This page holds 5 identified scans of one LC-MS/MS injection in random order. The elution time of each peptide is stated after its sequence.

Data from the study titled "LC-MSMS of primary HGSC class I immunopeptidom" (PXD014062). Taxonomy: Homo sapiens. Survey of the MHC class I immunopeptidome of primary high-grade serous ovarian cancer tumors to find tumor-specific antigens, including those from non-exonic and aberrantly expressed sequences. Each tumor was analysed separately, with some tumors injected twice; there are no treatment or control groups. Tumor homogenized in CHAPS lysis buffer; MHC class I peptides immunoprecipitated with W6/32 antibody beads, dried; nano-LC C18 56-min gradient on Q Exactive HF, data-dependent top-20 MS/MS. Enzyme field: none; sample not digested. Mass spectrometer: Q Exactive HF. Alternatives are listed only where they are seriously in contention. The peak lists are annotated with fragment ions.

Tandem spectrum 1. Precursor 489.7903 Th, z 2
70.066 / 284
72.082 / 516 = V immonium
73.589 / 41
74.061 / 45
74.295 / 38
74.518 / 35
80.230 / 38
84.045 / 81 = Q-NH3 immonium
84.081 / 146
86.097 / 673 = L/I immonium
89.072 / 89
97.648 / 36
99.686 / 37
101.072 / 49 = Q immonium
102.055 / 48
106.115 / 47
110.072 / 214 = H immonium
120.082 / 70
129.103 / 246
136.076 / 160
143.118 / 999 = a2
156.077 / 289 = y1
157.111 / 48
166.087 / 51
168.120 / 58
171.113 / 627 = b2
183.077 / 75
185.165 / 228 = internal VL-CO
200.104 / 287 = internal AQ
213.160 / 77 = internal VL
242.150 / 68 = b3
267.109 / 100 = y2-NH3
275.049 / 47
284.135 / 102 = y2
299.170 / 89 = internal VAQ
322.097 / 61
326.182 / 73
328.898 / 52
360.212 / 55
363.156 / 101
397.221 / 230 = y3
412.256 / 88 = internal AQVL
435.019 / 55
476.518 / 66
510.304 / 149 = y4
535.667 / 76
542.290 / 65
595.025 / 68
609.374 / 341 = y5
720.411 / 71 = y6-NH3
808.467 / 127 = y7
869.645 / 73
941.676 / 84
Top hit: AVAQVLLQH
Reliability: firm
Next best: -
Recorded at 58.0 min

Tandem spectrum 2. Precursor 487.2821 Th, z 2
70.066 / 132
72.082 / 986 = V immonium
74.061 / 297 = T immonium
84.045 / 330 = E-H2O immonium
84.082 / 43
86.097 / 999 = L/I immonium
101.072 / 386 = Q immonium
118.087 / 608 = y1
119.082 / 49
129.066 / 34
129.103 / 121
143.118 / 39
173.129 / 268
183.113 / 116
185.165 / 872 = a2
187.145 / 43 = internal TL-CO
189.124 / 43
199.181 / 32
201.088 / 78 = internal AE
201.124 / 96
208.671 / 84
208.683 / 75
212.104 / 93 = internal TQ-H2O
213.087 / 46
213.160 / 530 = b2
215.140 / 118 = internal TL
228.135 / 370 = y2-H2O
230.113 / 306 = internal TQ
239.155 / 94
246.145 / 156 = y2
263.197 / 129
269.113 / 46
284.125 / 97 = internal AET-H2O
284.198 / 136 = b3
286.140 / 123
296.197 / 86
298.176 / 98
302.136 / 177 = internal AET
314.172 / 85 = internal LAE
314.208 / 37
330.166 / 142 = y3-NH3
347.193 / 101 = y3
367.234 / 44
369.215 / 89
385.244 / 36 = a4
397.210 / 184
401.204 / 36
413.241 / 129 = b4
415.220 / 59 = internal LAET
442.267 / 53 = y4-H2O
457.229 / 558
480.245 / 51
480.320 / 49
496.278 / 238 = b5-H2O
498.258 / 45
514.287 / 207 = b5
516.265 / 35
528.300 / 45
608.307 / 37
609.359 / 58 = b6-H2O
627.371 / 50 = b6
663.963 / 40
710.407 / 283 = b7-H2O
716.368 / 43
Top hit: VLAETLTQV
Reliability: firm
Next best: -
Recorded at 71.7 min

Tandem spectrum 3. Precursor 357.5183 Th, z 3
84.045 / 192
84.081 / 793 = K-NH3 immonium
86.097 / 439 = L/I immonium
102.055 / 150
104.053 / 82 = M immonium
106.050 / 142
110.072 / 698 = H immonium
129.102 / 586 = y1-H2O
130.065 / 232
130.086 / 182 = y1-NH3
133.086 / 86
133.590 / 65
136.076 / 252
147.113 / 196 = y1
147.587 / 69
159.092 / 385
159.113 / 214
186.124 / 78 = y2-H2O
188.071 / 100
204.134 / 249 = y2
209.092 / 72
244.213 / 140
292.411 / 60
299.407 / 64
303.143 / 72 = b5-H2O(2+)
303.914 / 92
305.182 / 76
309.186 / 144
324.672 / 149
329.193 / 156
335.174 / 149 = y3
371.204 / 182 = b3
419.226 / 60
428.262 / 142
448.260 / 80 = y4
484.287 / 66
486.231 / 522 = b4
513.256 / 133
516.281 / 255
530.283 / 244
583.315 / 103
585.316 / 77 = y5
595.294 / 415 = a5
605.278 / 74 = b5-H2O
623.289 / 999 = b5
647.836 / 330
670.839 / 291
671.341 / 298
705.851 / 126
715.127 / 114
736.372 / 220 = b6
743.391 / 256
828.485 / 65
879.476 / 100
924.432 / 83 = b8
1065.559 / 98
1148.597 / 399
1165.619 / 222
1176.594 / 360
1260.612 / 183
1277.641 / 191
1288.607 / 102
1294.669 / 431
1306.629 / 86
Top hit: RVDDHLMGK
Reliability: firm
Next best: -
Recorded at 26.8 min

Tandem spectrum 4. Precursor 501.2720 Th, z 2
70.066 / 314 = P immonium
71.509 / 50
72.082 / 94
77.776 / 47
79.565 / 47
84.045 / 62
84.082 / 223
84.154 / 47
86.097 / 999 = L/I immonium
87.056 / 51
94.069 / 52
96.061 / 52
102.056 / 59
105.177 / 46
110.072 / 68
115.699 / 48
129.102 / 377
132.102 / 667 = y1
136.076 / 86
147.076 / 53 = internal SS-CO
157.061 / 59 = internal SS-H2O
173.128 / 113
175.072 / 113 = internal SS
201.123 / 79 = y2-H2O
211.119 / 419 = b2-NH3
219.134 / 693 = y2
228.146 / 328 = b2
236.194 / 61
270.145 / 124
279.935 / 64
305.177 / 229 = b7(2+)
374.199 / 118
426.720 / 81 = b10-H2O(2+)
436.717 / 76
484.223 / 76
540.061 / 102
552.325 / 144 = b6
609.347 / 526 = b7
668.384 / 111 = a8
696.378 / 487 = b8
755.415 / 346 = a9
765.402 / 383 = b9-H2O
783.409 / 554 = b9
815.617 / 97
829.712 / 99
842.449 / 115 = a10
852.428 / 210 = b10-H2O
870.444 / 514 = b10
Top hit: ARPGGLGSSSL
Reliability: firm
Next best: -
Recorded at 46.5 min

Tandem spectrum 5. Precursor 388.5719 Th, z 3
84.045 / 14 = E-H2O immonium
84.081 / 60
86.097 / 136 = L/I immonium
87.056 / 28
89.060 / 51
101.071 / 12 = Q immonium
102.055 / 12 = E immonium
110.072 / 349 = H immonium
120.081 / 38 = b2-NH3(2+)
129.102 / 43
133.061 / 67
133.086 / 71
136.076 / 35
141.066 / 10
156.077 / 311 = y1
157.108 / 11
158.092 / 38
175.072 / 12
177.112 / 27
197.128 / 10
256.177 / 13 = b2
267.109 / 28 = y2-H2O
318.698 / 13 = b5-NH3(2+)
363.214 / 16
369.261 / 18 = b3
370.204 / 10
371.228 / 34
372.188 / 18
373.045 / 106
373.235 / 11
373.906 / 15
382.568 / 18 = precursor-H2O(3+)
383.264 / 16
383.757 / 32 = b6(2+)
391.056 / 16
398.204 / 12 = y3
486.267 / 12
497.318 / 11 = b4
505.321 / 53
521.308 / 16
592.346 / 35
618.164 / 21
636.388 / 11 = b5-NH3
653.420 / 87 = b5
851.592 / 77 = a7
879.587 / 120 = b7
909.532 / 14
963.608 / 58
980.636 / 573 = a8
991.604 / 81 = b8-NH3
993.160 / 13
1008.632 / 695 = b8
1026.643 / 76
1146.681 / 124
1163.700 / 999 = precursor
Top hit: RVIQRILEH
Reliability: firm
Next best: -
Recorded at 39.3 min